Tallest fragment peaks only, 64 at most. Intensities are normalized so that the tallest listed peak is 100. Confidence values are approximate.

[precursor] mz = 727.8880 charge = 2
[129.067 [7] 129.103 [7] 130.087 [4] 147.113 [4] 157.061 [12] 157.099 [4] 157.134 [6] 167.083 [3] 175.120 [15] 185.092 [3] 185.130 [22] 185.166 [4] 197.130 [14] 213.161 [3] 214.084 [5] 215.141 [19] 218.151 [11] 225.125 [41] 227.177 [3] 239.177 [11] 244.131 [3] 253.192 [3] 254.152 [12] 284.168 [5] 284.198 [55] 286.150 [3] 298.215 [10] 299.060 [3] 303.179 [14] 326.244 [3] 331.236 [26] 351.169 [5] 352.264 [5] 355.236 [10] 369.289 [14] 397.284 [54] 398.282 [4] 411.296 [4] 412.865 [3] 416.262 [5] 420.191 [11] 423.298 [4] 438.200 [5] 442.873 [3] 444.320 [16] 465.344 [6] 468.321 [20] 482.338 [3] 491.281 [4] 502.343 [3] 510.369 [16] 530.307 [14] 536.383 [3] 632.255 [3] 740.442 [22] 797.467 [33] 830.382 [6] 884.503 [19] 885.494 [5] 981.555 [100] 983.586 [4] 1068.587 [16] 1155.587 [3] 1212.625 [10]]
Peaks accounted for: 175.120 = y1 | 303.179 = y2 | 416.262 = y3 | 530.307 = y4 | 740.442 = y6 | 797.467 = y7 | 884.503 = y8 | 981.555 = y9 | 491.281 = y9++ | 1068.587 = y10 | 286.150 = y2-NH3 | 225.125 = b2-H2O | 215.141 = a2 | 157.099 = internal SP-CO | 167.083 = internal SP-H2O | 185.092 = internal SP
Possible peptides: {"ELGSSPSGPLNIQR": "99%"}
Calculated mass: 1453.7525 Da; Mass error: +6.1 ppm; Source protein: Protein phosphatase 1 regulatory subunit 15B (PPP1R15B, Q5SWA1); Organism: Homo sapiens; Residues the ladder does not order: E1-S4, P9-L10

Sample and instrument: Organism(s): Homo sapiens. The protease used was trypsin. The method of fragmentation was HCD.